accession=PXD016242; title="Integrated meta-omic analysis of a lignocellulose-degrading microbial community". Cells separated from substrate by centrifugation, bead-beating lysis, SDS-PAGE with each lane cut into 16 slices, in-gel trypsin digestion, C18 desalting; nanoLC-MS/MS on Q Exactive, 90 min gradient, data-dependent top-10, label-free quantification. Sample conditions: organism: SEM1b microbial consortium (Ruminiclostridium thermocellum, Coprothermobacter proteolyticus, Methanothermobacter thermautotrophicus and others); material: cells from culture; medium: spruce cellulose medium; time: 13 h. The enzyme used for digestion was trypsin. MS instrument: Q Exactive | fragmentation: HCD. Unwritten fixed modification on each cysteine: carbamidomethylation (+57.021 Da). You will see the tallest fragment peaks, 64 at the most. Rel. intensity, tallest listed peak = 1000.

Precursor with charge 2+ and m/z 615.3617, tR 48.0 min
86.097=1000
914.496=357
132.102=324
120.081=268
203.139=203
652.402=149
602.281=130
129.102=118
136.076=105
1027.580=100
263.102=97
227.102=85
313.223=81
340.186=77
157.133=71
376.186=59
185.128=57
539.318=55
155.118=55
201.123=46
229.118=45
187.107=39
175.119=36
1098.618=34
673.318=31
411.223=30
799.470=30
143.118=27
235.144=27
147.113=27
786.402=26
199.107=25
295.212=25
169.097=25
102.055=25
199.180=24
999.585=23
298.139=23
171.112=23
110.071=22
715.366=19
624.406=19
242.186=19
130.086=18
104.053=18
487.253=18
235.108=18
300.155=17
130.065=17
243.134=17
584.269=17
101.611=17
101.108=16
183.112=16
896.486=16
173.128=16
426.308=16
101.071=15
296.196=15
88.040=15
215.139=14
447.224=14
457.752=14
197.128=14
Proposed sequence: KLAPEIFDLAL (confidence 99%)
Theoretical neutral mass: 1228.7067 Da; Explained intensity: 82%; Bond coverage: 8 of 10; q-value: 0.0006; Protein match: Pyruvate carboxyltransferase (Cthe_3157, A3DK73); Species: Acetivibrio thermocellus; Observed mass: 1228.709 Da
Explained peaks:
86.097 → L/I immonium
88.040 → D immonium
101.108 → a1
102.055 → E immonium
120.081 → F immonium
132.102 → y1
169.097 → int. AP
185.128 → y2-H2O
199.107 → int. PE-CO
201.123 → int. DL-CO
203.139 → y2
215.139 → int. EI-CO
227.102 → int. PE
229.118 → int. DL
235.108 → int. FD-CO
242.186 → b2
243.134 → int. EI
263.102 → int. FD
295.212 → b3-H2O
296.196 → b3-NH3
298.139 → int. APE
300.155 → int. DLA
313.223 → b3
340.186 → int. PEI
376.186 → int. IFD
411.223 → int. LAPE
447.224 → int. FDLA
457.752 → b8++
487.253 → int. PEIF
539.318 → b5
602.281 → int. PEIFD
624.406 → a6
652.402 → b6
715.366 → int. PEIFDL
799.470 → b7
896.486 → b8-H2O
914.496 → b8
999.585 → a9
1027.580 → b9
1098.618 → b10